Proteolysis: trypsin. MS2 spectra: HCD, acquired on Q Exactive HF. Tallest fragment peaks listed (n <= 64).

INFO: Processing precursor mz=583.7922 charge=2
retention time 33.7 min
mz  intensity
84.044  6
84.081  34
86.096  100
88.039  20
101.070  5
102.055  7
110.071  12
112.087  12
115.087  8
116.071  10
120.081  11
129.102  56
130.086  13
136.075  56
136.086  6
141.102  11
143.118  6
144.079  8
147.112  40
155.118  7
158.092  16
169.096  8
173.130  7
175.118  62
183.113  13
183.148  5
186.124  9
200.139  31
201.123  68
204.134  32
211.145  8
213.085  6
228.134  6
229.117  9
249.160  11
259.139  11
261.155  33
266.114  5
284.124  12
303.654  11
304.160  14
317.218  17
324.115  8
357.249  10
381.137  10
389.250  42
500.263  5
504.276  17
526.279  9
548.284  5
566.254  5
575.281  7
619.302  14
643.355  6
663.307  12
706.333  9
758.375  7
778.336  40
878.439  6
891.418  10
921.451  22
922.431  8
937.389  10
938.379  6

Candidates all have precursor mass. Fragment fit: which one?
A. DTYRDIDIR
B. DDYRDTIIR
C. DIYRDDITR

Candidate C, DIYRDDITR. Matched b and y ions by option: 2 for A, 2 for B and 10 for C.

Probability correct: 99%
Explained peaks: 86.096 -> Imm-L/I; 88.039 -> a1; 112.087 -> Imm-R-NH3; 136.075 -> Imm-Y; 158.092 -> y1-NH3; 175.118 -> y1; 201.123 -> a2; 229.117 -> b2; 259.139 -> y2-NH3; 389.250 -> y3; 504.276 -> y4; 526.279 -> y8++; 548.284 -> b4; 575.281 -> precursor-NH3++; 619.302 -> y5; 663.307 -> b5; 758.375 -> y6-NH3; 778.336 -> b6; 891.418 -> b7